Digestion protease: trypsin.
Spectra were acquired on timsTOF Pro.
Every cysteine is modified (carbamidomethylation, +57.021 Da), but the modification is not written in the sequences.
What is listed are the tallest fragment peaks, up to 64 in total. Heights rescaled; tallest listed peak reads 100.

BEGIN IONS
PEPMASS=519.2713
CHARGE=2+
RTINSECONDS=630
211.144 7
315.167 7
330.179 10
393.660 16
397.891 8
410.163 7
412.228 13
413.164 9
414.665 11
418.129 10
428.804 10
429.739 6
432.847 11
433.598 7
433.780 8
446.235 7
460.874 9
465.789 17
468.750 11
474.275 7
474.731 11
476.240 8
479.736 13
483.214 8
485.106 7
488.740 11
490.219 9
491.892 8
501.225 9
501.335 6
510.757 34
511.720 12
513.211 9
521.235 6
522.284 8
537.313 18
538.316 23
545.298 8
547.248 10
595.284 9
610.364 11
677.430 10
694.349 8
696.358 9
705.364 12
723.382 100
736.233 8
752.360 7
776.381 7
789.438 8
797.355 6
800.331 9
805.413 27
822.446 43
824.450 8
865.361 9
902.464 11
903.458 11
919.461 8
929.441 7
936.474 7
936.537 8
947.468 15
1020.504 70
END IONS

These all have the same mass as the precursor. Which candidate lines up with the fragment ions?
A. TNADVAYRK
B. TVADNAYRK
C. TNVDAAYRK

The answer is C, TNVDAAYRK. How many b and y ions match? 5 for A, 4 for B and 7 for C.

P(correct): 98%
Annotation:
315.17	b(3)+
413.16	b(4)-NH3+
468.75	y(8)++
483.21	b(5)-H2O+
501.23	b(5)+
510.76	p-NH3++
537.31	y(4)+
705.36	y(6)-H2O+
723.38	y(6)+
805.41	y(7)-NH3+
822.45	y(7)+
919.46	y(8)-NH3+
936.47	y(8)+